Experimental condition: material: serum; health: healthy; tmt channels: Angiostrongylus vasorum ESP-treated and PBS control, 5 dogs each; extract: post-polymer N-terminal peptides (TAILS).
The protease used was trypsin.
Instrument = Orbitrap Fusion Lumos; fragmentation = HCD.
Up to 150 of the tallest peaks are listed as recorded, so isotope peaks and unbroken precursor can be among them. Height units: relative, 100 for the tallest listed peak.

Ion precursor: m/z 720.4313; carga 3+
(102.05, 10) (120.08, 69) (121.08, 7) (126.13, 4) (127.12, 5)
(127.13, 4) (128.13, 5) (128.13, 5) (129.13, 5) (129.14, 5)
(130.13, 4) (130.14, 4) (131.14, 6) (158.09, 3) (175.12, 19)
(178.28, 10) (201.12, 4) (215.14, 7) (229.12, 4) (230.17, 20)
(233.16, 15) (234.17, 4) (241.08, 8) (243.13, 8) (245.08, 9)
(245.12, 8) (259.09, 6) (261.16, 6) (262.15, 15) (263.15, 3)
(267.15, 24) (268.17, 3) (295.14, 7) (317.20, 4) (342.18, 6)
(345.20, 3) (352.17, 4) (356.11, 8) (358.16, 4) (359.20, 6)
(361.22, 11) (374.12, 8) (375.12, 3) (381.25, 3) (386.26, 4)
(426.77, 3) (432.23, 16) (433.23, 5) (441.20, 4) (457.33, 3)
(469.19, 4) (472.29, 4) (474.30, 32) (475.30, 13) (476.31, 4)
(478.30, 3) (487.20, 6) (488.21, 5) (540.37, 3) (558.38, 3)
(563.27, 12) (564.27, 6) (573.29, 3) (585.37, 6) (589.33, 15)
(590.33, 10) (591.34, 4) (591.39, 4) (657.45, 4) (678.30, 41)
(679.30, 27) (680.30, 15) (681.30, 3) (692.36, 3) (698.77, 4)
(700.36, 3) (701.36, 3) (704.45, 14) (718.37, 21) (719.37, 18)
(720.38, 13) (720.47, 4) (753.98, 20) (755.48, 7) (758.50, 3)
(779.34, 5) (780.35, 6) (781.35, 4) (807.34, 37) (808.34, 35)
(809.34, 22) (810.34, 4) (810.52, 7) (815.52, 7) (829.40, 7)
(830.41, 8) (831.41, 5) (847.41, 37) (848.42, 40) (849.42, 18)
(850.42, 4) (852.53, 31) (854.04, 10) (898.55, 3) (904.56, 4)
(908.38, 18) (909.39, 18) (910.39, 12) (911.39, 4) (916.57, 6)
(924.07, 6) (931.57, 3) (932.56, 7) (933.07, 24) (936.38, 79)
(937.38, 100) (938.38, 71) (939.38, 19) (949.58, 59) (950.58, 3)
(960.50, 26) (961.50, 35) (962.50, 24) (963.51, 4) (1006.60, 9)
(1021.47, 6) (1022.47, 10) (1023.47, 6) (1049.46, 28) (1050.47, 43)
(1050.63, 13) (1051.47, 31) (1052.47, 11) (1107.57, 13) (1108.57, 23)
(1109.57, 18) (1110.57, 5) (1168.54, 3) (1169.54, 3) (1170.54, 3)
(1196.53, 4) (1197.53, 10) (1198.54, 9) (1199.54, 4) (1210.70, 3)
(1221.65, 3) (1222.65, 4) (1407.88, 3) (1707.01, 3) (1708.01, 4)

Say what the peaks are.
120.08 immonium F, 121.08 immonium F isotope, 126.13 reporter ion, 127.12 reporter ion, 127.13 reporter ion, 128.13 reporter ion, 128.13 reporter ion, 129.13 reporter ion, 129.14 reporter ion, 130.13 reporter ion, 130.14 reporter ion, 131.14 reporter ion, 158.09 y1-NH3, 175.12 y1, 230.17 intact tag, 245.12 y2-NH3, 262.15 y2, 263.15 y2 isotope, 267.15 a2, 268.17 PGI internal, 295.14 b2, 342.18 y3-NH3, 352.17 b3, 359.20 y3, 381.25 PGIL internal, 426.77 y8^2+, 472.29 y4, 478.30 PPGIL internal, 540.37 VK[TMT6plex]T-H2O internal, 558.38 VK[TMT6plex]T internal, 585.37 y5, 591.39 PPGILL internal, 657.45 SIVK[TMT6plex] internal, 704.45 y11^2+, 753.98 y12^2+, 755.48 y7, 810.52 y13^2+, 852.53 y8, 854.04 y14^2+, 904.56 y15^2+, 924.07 y16-H2O^2+, 931.57 y9-H2O, 932.56 y9-NH3, 933.07 y16^2+, 949.58 y9, 950.58 y9 isotope, 1006.60 y17^2+, 1050.63 y10, 1210.70 b9, 1407.88 y11

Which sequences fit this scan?
1. FFGTSIVK[TMT6plex]TPPGILLPSR (prob. 99%)

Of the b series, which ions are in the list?
b2, b3 and b9.

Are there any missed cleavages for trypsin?
n = 1; after K8.

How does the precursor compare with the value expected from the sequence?
The expected m/z is 720.4312, making the error +0.2 ppm.